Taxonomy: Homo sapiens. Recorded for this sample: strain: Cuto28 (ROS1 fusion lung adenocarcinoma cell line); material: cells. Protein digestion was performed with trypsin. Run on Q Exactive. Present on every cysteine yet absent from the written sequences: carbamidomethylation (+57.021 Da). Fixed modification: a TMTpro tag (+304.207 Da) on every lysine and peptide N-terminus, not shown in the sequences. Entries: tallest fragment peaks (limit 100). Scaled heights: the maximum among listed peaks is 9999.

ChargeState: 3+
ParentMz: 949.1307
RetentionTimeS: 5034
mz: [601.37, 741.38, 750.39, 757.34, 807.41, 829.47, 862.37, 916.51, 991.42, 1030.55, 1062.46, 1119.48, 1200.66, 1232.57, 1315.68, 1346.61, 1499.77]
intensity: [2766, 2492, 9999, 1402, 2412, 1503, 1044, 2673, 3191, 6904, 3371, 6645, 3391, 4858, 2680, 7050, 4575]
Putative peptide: EQWY[Phospho]AGINPSDGINSEVLEAIR
Est. probability: 99%
Mods: phosphorylation on Y4
Molecular formula: C116[13C]7H191N30[15N]2O43P
Calculated monoisotopic mass: 2844.3656 Da
Explained intensity: 96%
Species: Homo sapiens
Observed mass: 2844.370 Da
Fragment assignments: 750.39: y14^2, 1346.61: b8, 1030.55: y9, 1119.48: b6, 1232.57: b7, 1499.77: y14, 1200.66: y11, 1062.46: b5, 991.42: b4, 601.37: y5, 1315.68: y12, 916.51: y8, 741.38: y14-18^2, 807.41: y15^2, 829.47: y7